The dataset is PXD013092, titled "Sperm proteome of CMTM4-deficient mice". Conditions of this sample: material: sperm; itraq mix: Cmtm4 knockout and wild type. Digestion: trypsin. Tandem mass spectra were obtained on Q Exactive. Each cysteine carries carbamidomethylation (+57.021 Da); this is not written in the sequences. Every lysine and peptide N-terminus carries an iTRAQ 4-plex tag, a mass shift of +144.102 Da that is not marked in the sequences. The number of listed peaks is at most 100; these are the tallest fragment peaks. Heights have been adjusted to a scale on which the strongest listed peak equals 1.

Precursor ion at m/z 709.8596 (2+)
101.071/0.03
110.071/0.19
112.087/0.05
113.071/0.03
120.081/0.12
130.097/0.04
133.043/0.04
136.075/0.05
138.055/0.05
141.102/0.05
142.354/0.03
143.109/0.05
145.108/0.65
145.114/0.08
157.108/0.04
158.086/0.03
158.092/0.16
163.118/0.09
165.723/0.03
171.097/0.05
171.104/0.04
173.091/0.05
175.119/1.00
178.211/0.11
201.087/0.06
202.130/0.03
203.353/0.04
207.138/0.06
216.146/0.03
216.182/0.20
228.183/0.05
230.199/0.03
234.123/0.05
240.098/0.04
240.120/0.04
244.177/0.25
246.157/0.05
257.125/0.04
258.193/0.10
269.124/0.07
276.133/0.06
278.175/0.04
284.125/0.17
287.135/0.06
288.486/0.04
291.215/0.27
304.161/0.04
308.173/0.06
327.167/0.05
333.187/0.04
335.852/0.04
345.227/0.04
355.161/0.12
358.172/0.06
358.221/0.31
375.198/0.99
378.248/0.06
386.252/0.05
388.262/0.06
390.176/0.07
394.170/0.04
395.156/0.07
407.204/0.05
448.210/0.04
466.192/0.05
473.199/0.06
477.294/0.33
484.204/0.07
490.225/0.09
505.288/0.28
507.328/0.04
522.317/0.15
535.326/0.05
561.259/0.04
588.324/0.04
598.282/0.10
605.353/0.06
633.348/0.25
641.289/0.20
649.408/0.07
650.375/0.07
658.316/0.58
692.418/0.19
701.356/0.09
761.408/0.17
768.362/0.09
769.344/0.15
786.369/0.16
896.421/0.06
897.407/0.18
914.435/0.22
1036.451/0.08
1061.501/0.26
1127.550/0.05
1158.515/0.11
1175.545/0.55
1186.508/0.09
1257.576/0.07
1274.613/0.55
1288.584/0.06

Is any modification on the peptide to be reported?
The answer is no.

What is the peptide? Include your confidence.
VNFQQPADAER
Conf.: 99%
Alternative assignments: none

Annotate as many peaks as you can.
imm. Q (101.071) | imm. R-NH3 (112.087) | imm. F (120.081) | cleaved tag (145.108) | y(1)-H2O+ (157.108) | y(1)-NH3+ (158.092) | int. AE-CO (173.091) | y(1)+ (175.119) | int. AE (201.087) | a(1)+ (216.182) | b(1)+ (244.177) | int. QQ (257.125) | int. FQ (276.133) | int. PAD (284.125) | y(2)-NH3+ (287.135) | y(2)+ (304.161) | int. PADA (355.161) | y(3)-NH3+ (358.172) | b(2)+ (358.221) | y(3)+ (375.198) | int. NFQ (390.176) | y(4)-NH3+ (473.199) | a(3)+ (477.294) | int. PADAE (484.204) | y(4)+ (490.225) | b(3)+ (505.288) | y(5)+ (561.259) | a(4)+ (605.353) | b(4)+ (633.348) | y(6)-NH3+ (641.289) | y(6)+ (658.316) | precursor-NH3++ (701.356) | b(5)+ (761.408) | y(7)-H2O+ (768.362) | y(7)-NH3+ (769.344) | y(7)+ (786.369) | y(8)-H2O+ (896.421) | y(8)-NH3+ (897.407) | y(8)+ (914.435) | y(9)+ (1061.501) | y(10)-NH3+ (1158.515) | y(10)+ (1175.545)

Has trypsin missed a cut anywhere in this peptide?
Missed cleavages: none.

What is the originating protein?
Polyadenylate-binding protein 1 (Pabpc1, P29341), residues 57 to 67; the same sequence is also encoded elsewhere (other genes: 1).

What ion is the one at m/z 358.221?
Peak at m/z 358.221, assigned b(2)+: the first 2 residues (VN), charge 1+.